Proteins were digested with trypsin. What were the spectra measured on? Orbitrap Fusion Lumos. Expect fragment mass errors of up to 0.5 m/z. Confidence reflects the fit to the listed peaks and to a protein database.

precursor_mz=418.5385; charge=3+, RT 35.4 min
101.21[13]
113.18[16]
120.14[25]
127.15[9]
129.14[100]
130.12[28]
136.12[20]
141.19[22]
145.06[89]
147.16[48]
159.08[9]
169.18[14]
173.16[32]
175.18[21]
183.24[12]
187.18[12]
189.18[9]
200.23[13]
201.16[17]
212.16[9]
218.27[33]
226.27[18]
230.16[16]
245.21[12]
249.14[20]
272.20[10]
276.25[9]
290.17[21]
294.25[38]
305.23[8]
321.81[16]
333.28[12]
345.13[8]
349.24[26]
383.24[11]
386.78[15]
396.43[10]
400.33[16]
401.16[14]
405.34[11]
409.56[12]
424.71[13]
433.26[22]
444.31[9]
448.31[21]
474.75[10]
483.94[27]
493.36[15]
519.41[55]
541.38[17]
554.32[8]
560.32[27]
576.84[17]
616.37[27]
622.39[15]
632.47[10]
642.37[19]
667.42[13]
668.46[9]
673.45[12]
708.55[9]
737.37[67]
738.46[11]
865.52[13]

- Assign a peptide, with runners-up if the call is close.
  TADTKDEAQFK (prob. 99%)

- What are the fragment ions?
  imm F at 120.14, y1-18 at 129.14, a2 at 145.06, y1 at 147.16, b2 at 173.16, y2-18 at 276.25, y2 at 294.25, y7^2 at 433.26, y8^2 at 483.94, y4 at 493.36, y9^2 at 541.38, b10^2 at 554.32, y10^2 at 576.84, y5 at 622.39, b6 at 632.47, y6 at 737.37, y6 13C at 738.46, y7 at 865.52

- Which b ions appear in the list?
  b2, b6 and b10.

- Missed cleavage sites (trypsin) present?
  It contains 1, located after K5.

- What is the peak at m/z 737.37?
  m/z 737.37: y6, the last 6 residues (DEAQFK), charge 1+.